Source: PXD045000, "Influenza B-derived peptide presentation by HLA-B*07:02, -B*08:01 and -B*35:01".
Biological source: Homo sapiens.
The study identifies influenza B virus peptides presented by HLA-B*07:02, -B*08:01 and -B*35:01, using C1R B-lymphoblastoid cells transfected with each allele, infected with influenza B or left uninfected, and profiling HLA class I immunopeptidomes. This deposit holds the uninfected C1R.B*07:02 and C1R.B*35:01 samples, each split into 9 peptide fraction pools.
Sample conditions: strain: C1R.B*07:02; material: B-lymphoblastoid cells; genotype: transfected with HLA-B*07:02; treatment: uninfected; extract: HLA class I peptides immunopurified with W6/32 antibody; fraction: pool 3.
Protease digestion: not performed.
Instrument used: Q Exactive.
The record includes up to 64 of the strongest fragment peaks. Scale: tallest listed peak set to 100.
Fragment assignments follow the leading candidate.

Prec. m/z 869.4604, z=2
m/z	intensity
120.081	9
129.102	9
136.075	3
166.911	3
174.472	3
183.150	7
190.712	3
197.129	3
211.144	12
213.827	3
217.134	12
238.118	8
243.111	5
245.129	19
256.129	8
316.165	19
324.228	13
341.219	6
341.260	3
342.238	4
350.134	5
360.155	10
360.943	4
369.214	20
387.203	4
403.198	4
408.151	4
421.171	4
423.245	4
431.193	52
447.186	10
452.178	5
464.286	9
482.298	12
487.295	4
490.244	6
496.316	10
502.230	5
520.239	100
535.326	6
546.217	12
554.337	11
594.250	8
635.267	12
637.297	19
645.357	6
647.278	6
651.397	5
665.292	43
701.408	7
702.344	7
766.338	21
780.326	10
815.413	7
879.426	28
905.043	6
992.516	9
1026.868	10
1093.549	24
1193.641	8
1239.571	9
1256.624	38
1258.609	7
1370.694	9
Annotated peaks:
- 1256.624: y10
- 879.426: y7
- 1093.549: y9
- 766.338: y6
- 369.214: b4
- 637.297: y5
- 324.228: internal PLL
- 482.298: b5
- 992.516: y8
- 464.286: b5-H2O
- 238.118: b3-H2O
- 256.129: b3
- 702.344: y6-CH4SO
- 645.357: b6
- 341.219: a4
- 243.111: y2-H2O
- 487.295: internal PLLY
- 408.151: y3
- 136.075: imm. Y
Candidate: ASPLLYTLIEKTM[Oxidation]QN (near certain, 99%)
PTMs: oxidation on M13
Error: +2.5 ppm
Protein: Transferrin receptor protein 1 (TFRC, P02786)
Organism: Homo sapiens
Neutral mass: 1736.906 Da
Residues whose order the peaks leave open: A1-P3, K11-T12, M13-N15